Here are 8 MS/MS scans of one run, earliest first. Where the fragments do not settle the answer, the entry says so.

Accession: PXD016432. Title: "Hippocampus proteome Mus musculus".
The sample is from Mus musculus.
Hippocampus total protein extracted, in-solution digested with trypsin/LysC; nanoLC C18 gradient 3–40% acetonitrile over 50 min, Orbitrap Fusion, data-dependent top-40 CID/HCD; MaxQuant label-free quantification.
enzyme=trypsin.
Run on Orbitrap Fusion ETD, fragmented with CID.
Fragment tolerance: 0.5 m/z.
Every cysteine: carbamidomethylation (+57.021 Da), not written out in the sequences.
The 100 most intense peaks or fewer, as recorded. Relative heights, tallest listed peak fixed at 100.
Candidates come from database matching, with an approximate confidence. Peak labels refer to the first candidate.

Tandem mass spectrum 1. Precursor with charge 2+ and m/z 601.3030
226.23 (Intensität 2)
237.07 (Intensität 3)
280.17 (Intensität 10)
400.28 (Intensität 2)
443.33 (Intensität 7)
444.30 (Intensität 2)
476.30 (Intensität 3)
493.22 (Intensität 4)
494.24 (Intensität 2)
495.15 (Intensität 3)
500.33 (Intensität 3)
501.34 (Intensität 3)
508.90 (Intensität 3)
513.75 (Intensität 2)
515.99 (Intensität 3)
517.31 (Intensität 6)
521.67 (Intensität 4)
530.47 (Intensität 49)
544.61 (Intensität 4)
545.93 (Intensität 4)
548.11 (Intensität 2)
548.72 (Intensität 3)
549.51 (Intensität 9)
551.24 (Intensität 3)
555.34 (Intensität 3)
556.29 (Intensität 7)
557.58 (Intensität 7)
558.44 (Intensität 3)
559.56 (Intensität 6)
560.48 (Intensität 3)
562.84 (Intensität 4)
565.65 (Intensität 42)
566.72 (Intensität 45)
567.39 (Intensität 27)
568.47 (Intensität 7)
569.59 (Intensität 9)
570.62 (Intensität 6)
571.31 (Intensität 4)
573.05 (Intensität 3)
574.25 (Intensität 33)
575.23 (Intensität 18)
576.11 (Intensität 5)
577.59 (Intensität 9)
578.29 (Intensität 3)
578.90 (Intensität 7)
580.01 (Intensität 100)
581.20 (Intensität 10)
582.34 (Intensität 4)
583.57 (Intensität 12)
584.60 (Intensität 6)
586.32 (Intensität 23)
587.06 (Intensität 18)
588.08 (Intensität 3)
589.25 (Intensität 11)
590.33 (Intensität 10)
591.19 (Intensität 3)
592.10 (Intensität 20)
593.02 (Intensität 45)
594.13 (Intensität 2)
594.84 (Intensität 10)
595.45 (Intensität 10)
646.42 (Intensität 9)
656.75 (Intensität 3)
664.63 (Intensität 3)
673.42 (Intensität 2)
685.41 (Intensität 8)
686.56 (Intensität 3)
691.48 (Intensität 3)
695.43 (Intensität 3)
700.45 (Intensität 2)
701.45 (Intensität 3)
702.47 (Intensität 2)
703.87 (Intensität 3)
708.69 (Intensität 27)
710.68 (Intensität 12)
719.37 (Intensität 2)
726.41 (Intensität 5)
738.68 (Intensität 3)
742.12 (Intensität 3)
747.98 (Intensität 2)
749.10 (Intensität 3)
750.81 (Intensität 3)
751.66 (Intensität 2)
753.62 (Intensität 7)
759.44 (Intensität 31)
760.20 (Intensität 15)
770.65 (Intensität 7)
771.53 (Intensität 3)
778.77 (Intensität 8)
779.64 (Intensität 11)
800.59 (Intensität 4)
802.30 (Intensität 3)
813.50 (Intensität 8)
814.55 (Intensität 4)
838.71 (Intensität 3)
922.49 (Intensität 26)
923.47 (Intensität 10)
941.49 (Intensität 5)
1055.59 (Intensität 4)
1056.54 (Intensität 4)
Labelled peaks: 517.31 is y4+, 646.42 is y5+ +E, 759.44 is y6+ +L, 922.49 is y7+ +Y, 530.47 is y8++ +H, 280.17 is b2+ +(carb)-VH, 443.33 is b3+ +Y, 556.29 is b4+ +L, 685.41 is b5+ +E, 813.50 is b6+ +Q, 941.49 is b7+ +Q, 1055.59 is b8+ +N, 592.10 is prec-H2O++, 444.30 is b3+ 13C, 686.56 is b5+ 13C, 814.55 is b6+ 13C
Best match: (carb)-VHYLEQQNK
Estimated confidence: 85%

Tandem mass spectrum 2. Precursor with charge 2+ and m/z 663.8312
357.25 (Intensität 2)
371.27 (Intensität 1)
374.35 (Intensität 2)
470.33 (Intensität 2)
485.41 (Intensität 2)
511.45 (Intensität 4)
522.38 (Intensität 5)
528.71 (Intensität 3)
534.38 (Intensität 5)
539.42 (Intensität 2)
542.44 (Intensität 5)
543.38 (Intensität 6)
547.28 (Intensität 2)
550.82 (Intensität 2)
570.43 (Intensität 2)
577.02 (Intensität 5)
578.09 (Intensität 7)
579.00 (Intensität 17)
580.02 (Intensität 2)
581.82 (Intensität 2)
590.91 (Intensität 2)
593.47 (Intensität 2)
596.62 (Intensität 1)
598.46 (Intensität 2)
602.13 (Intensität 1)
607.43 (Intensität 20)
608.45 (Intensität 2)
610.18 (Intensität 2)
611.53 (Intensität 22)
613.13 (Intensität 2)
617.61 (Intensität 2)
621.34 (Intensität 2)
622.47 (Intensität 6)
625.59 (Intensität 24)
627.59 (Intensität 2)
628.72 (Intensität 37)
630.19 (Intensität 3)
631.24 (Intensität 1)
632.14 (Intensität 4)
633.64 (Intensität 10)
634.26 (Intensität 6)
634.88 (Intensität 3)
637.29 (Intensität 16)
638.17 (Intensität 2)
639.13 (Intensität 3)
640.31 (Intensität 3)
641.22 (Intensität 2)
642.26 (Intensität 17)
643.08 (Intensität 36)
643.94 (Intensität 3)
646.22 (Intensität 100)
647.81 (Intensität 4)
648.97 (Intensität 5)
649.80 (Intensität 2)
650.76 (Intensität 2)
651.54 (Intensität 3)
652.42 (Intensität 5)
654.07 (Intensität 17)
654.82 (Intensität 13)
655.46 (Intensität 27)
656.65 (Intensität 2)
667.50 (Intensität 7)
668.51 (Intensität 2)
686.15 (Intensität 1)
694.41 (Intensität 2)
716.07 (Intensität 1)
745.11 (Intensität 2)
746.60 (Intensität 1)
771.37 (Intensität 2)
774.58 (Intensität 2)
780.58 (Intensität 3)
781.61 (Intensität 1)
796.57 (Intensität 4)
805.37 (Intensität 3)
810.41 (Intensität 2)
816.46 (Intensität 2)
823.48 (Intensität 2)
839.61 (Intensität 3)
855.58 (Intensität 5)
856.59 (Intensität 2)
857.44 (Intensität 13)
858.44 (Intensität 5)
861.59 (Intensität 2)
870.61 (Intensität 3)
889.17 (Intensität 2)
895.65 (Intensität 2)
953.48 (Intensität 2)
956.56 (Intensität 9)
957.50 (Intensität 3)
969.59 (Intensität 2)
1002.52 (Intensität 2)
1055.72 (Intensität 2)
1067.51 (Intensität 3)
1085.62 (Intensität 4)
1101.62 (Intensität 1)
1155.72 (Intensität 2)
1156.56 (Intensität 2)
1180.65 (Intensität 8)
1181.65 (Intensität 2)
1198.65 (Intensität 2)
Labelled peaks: 522.38 is y4+, 855.58 is y7+ +PHV, 805.37 is b7+, 1067.51 is y9-NH3+, 654.82 is prec-H2O++, 856.59 is y7+ 13C
Best match: (carb)-QADNPHVALYR
Estimated confidence: 40%

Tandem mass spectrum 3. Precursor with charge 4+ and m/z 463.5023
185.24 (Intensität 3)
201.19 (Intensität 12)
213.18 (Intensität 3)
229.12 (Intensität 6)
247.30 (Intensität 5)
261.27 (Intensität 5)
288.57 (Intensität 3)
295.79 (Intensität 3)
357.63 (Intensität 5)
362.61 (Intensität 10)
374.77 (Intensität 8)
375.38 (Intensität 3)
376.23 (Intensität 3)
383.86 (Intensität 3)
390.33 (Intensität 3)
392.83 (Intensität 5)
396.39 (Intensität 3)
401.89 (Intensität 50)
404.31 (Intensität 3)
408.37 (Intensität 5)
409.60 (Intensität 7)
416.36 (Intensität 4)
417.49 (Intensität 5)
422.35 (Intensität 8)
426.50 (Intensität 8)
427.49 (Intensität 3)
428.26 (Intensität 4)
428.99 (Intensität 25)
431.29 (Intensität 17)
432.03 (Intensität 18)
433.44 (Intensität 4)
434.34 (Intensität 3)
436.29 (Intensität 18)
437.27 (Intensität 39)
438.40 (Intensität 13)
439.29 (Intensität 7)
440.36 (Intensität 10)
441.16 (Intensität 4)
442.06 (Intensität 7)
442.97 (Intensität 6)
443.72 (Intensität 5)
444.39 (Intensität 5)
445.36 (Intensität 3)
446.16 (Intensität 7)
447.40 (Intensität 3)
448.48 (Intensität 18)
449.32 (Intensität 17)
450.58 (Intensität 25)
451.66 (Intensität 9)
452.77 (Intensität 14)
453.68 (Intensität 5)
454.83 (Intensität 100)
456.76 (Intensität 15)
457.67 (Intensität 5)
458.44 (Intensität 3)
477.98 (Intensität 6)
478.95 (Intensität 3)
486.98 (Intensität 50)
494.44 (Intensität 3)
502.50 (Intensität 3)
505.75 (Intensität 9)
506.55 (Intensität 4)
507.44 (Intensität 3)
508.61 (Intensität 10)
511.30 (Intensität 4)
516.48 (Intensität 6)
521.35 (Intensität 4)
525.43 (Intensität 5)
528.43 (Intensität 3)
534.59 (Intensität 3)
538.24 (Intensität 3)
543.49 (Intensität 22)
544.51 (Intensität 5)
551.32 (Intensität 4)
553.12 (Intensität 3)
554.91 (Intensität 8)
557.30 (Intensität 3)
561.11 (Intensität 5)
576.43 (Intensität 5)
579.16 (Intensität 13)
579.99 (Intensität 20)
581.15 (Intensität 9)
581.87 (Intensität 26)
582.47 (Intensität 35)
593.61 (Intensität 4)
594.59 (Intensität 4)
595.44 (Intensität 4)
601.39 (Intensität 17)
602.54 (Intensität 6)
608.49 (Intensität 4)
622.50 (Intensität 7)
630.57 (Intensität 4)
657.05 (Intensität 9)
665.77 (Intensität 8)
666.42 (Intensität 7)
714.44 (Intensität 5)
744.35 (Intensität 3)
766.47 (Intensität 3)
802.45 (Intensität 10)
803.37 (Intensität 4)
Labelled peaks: 802.45 is y6+, 401.89 is y6++, 486.98 is y8++ +GI, 543.49 is y9++ +L, 665.77 is y12++ +SGT, 521.35 is b4+, 766.47 is b7+ +SGT, 440.36 is b8++ +L, 431.29 is b8-H2O++, 803.37 is y6+ 13C
Best match: (carb)-KHVLSGTLGIPEHTYR
Estimated confidence: 45%
Close rivals: K(carb)HVLSGTLGIPEHTYR - 35%
Localization is not certain.

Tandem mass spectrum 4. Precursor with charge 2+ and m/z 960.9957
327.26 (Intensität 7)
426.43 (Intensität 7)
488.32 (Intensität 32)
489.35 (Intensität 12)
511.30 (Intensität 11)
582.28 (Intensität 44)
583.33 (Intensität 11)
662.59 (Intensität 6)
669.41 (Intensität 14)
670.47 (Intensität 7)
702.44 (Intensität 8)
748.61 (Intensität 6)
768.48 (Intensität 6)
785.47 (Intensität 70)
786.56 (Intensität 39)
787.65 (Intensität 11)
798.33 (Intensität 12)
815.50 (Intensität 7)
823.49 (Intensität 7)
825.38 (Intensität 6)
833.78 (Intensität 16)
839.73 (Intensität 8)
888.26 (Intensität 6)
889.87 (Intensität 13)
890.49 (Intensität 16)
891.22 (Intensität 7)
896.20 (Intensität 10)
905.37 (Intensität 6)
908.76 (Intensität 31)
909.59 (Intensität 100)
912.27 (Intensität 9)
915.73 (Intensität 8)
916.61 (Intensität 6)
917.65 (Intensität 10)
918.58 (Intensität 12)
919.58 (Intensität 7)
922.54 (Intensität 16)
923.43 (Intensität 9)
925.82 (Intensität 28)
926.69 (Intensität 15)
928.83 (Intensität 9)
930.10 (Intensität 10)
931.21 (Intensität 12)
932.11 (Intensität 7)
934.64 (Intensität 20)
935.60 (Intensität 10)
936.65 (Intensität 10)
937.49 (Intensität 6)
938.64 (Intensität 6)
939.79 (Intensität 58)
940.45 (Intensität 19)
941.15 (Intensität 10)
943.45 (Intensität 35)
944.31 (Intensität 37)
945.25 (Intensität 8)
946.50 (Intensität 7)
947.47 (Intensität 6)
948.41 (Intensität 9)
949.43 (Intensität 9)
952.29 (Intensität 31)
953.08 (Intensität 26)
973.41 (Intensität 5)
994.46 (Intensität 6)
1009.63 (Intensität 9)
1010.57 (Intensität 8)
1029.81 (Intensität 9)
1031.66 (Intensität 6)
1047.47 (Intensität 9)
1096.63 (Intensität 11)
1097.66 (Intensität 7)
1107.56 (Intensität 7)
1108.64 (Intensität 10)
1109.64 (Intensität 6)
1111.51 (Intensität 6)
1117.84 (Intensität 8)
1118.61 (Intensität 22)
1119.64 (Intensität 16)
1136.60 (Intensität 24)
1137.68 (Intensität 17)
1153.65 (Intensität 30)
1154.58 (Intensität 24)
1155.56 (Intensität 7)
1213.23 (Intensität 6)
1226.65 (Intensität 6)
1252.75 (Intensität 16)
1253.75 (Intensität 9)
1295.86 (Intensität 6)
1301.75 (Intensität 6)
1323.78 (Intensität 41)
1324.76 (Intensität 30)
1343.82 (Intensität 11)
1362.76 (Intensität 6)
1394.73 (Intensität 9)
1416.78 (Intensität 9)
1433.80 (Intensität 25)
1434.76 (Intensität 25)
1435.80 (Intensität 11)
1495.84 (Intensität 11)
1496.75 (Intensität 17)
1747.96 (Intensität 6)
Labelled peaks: 488.32 is y4+, 785.47 is y7+ +PSL, 922.54 is y8+ +H, 1009.63 is y9+ +S, 1096.63 is y10+ +S, 1153.65 is y11+ +G, 1252.75 is y12+ +V, 1495.84 is y14+ +NE, 748.61 is y14++, 327.26 is b3+ +(carb)-VIA, 426.43 is b4+ +V, 669.41 is b6+ +NE, 825.38 is b8+ +VG, 1136.60 is b11+ +SSH, 1433.80 is b14+ +PSL, 1118.61 is b11-H2O+, 1416.78 is b14-NH3+, 1108.64 is a11+, 952.29 is prec-H2O++, 489.35 is y4+ 13C, 786.56 is y7+ 13C, 923.43 is y8+ 13C, 1097.66 is y10+ 13C, 1137.68 is b11+ 13C, 1154.58 is y11+ 13C, 1253.75 is y12+ 13C, 1434.76 is b14+ 13C
Best match: (carb)-VIAVNEVGSSHPSLPSER
Estimated confidence: 90%

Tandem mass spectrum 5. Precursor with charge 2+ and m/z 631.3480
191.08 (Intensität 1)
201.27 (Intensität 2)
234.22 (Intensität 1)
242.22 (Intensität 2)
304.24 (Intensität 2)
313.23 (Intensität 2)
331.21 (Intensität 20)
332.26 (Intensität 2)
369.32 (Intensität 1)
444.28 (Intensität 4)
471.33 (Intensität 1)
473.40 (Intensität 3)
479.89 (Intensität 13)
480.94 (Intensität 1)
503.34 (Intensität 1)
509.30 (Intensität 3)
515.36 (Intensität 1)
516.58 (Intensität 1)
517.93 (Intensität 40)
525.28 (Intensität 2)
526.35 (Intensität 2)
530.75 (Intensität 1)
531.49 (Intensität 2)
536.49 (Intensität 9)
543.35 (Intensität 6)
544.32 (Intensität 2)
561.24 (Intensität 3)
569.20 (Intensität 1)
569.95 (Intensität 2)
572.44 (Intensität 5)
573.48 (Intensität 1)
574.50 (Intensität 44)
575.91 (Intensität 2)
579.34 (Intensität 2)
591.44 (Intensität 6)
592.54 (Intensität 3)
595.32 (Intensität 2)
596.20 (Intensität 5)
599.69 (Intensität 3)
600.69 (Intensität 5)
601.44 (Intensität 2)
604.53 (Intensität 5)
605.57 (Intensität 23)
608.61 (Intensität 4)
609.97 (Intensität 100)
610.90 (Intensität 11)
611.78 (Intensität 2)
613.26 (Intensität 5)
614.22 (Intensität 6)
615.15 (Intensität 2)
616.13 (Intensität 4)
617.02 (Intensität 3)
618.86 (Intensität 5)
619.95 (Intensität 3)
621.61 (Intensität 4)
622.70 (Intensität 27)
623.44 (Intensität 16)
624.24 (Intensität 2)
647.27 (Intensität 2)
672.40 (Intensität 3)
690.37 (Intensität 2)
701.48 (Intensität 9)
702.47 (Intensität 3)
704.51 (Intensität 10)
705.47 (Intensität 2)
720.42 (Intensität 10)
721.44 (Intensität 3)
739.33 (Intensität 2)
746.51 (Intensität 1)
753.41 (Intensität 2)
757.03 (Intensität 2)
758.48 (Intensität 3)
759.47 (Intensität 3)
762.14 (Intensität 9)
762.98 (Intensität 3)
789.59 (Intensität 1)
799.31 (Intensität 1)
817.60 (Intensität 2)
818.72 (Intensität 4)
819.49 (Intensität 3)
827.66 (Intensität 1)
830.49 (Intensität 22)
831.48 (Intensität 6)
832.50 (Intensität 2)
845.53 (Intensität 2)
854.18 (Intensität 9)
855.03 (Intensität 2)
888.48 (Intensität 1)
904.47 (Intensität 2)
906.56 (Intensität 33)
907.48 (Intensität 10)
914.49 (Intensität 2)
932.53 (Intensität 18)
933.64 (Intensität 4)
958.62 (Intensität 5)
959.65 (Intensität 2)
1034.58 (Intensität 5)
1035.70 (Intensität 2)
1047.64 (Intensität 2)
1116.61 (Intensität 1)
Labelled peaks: 473.40 is y4+, 572.44 is y5+ +V, 701.48 is y6+ +E, 830.49 is y7+ +E, 958.62 is y8+ +K, 479.89 is y8++, 536.49 is y9++ +L, 561.24 is b4+, 543.35 is b4-H2O+, 672.40 is b5-H2O+, 622.70 is prec-H2O++, 573.48 is y5+ 13C, 702.47 is y6+ 13C, 831.48 is y7+ 13C, 959.65 is y8+ 13C
Best match: (carb)-FLKEEVNIAR
Estimated confidence: 35%

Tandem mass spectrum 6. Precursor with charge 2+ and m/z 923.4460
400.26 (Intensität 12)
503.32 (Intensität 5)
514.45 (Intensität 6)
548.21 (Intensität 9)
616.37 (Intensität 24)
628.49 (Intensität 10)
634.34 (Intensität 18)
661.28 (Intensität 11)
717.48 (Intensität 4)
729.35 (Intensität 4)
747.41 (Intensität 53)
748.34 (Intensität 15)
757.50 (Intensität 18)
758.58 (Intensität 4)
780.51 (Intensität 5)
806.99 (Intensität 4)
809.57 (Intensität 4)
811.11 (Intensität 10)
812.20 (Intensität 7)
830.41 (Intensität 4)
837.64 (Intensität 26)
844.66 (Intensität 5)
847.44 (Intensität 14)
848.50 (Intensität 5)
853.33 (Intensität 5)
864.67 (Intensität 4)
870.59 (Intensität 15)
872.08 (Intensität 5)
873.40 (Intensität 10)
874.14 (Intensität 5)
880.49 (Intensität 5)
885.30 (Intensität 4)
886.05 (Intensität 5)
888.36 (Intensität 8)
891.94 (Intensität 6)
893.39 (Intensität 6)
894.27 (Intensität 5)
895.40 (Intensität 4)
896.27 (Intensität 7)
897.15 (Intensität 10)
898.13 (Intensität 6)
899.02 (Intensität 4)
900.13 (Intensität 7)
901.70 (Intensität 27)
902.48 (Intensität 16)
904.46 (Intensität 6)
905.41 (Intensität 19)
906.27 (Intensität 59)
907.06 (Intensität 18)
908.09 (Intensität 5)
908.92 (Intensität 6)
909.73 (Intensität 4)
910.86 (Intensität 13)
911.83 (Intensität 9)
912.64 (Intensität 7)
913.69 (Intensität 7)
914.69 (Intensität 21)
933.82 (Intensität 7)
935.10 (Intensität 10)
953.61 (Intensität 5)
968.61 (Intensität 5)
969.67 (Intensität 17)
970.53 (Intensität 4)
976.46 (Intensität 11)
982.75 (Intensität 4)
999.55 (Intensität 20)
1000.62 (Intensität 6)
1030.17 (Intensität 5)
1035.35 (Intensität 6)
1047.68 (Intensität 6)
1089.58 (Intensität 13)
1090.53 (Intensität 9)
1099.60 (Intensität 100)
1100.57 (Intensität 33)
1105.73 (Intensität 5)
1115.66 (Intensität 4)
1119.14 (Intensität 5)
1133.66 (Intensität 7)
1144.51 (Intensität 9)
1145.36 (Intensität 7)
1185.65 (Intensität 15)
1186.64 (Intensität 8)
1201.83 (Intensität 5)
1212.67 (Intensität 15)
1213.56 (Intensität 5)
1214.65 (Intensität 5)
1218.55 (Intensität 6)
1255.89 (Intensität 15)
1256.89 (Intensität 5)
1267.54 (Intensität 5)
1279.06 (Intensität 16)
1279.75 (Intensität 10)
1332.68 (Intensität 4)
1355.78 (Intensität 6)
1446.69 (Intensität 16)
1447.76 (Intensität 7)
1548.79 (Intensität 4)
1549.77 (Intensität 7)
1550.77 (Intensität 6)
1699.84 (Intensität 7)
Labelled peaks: 400.26 is y4+, 514.45 is y5+ +N, 628.49 is y6+ +N, 757.50 is y7+ +E, 870.59 is y8+ +I, 999.55 is y9+ +E, 1185.65 is y10+ +W, 1355.78 is y12+ +GL, 873.40 is y15++ +FNE, 548.21 is b5+, 661.28 is b6+ +L, 847.44 is b7+ +W, 976.46 is b8+ +E, 1089.58 is b9+ +I, 1218.55 is b10+ +E, 1332.68 is b11+ +N, 1446.69 is b12+ +N, 1699.84 is b15+ +PGV, 830.41 is b7-NH3+, 914.69 is prec-H2O++, 758.58 is y7+ 13C, 848.50 is b7+ 13C, 1000.62 is y9+ 13C, 1090.53 is b9+ 13C, 1186.64 is y10+ 13C, 1447.76 is b12+ 13C
Best match: (carb)-GFNEGLWEIENNPGVK
Estimated confidence: 90%

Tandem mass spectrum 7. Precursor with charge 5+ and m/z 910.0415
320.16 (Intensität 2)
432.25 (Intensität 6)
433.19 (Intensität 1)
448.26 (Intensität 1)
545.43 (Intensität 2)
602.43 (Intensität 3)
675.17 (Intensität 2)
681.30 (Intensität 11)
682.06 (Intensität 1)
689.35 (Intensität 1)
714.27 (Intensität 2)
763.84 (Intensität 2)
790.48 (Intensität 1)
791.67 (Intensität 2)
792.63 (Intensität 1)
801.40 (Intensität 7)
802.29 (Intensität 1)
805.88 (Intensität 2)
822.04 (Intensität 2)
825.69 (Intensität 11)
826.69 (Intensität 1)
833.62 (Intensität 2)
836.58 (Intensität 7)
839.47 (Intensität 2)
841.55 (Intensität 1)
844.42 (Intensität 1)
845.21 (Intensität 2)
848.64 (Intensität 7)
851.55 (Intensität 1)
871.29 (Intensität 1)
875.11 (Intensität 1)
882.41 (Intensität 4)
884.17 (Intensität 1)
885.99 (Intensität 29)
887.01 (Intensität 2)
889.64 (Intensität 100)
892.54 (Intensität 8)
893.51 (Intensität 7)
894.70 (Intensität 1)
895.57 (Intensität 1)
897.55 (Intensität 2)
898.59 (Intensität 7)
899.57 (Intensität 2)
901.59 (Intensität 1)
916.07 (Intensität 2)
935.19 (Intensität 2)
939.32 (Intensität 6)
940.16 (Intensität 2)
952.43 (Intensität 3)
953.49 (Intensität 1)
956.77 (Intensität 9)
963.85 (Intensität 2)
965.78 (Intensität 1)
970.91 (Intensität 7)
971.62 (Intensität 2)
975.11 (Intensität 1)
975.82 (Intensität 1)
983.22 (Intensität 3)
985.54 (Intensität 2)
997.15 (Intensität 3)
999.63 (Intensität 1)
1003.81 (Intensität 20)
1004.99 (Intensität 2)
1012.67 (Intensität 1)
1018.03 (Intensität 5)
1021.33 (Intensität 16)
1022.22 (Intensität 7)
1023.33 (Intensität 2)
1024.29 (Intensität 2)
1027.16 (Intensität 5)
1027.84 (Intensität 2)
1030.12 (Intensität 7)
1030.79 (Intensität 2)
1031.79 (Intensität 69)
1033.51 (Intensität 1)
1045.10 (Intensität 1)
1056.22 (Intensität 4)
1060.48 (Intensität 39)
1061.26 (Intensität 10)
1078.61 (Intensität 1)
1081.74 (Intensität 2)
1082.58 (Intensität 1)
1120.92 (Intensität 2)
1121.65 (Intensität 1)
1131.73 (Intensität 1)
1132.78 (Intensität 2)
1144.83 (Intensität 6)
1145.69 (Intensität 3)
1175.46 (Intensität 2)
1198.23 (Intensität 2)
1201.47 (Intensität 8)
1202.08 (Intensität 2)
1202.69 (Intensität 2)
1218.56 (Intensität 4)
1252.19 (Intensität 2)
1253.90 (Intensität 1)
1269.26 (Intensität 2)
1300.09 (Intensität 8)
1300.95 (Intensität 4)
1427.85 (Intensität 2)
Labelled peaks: no assignments
Best match: no peptide assigned

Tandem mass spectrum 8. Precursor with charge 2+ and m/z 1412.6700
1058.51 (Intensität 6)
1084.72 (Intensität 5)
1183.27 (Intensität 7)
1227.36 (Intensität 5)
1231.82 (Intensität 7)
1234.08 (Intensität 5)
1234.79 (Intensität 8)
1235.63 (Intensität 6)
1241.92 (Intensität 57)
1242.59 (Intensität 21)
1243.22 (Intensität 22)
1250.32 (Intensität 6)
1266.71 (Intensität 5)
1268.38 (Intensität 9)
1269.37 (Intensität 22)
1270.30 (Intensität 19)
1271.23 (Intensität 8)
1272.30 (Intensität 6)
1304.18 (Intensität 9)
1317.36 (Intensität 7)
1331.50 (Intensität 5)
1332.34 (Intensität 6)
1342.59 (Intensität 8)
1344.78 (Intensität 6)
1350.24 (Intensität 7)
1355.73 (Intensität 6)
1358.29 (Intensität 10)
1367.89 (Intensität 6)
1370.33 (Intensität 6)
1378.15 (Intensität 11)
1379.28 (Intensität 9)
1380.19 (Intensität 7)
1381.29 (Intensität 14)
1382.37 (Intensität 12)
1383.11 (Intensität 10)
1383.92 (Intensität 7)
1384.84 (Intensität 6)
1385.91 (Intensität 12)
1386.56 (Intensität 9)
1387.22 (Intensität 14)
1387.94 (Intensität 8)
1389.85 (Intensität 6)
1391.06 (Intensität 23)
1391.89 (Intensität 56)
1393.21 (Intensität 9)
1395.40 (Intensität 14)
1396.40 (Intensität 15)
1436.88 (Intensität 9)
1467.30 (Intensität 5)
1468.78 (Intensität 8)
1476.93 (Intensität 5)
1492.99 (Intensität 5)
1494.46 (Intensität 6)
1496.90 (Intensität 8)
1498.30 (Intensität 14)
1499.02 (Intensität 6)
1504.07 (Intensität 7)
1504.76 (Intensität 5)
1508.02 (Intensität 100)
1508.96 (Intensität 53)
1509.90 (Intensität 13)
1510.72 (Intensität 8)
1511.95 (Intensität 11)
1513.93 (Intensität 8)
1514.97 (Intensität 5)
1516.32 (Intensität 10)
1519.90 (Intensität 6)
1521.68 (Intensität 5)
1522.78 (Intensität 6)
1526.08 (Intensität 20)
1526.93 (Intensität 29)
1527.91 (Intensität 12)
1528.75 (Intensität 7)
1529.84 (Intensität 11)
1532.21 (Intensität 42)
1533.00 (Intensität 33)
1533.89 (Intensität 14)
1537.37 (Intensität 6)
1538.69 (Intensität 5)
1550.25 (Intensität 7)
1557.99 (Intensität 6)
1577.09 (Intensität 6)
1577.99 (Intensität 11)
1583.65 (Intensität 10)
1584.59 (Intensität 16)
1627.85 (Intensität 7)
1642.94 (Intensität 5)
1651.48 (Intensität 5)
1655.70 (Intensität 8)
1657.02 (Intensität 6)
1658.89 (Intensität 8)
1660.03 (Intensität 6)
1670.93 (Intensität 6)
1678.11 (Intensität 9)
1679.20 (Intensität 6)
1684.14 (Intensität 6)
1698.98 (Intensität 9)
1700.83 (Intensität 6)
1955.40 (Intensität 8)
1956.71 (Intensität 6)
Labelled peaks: 1084.72 is y11+, 1698.98 is y16+
Best match: (carb)-STVEYNIFEGMECHGSPLVVISQGK
Estimated confidence: 25%